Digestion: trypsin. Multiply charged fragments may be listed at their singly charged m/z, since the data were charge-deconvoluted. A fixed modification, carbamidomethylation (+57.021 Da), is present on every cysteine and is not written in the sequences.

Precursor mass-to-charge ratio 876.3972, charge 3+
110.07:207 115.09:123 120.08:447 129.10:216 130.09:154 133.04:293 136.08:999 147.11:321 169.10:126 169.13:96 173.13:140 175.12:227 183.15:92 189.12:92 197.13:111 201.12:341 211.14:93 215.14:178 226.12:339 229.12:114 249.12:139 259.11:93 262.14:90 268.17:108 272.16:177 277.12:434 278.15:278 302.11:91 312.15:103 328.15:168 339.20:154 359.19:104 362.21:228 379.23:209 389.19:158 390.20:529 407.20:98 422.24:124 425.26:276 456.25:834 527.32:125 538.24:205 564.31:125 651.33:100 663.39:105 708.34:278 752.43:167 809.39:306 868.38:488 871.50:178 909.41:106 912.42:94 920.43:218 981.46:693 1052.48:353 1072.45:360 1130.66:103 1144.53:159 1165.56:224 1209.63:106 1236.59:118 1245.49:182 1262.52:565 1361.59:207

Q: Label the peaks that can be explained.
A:
147.11: y1
278.15: y2
407.20: y3
538.24: y4
708.34: y6
809.39: y7
1052.48: y9
1165.56: y10
1236.59: y11
277.12: b6++
868.38: b9
981.46: b10
1144.53: b11
129.10: y1-H2O
130.09: y1-NH3
389.19: y3-H2O
920.43: y8-NH3
226.12: b3-H2O
115.09: a2
173.13: internal SI-CO
201.12: internal SI
229.12: internal ID
272.16: internal TGL
110.07: immonium H
133.04: immonium C(cam)
136.08: immonium Y

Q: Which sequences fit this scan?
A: AATN[+0.9840]GHSIDIYSCALDQTGLMEMK
Certainty: high